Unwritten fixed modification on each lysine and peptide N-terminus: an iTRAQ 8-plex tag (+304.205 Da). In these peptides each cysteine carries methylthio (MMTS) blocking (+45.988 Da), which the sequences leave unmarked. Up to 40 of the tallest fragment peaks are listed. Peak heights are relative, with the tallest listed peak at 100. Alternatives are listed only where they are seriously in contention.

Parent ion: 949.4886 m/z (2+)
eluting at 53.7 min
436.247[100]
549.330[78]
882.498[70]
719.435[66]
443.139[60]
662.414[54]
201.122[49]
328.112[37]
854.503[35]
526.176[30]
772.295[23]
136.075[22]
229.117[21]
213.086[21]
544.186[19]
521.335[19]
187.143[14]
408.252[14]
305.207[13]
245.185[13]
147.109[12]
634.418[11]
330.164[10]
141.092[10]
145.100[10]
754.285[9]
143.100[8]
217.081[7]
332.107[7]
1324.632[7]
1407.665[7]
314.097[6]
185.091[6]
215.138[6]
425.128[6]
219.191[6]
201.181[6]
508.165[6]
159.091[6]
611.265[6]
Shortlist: {"MLIGYPDDDTIDLL": "99%"}
Mods: only the fixed ones
Elemental formula: C78[13C]7H136N17[15N]O28S
Theoretical neutral mass: 1896.9697 Da
Cleavages seen: 7 of 13
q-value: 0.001
Order not fixed by the main ion series: P6-D9, T10-D12
Identified fragments:
136.075: imm Y
185.091: int PD-28
187.143: int TI-28
201.122: int ID-28
213.086: int PD
215.138: int TI
217.081: int DT
229.117: int ID
245.185: y2
305.207: tag ion
314.097: int DDT-18
328.112: int PDD
330.164: int DTI
332.107: int DDT
408.252: a1
436.247: b1
443.139: int PDDD
521.335: a2
544.186: int PDDDT
549.330: b2
634.418: a3
662.414: b3
719.435: b4
854.503: a5
882.498: b5
1324.632: b9
1407.665: b10-18

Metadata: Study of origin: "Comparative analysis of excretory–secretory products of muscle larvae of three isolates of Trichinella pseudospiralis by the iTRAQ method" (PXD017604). Biological source: Trichinella pseudospiralis. Experimental condition: material: excretory-secretory products of muscle larvae; time: muscle larva stage; isolates mixed: USA, Australia, Russia (2 channels each). The protein sample was treated with trypsin for digestion. MS/MS acquired on Q Exactive.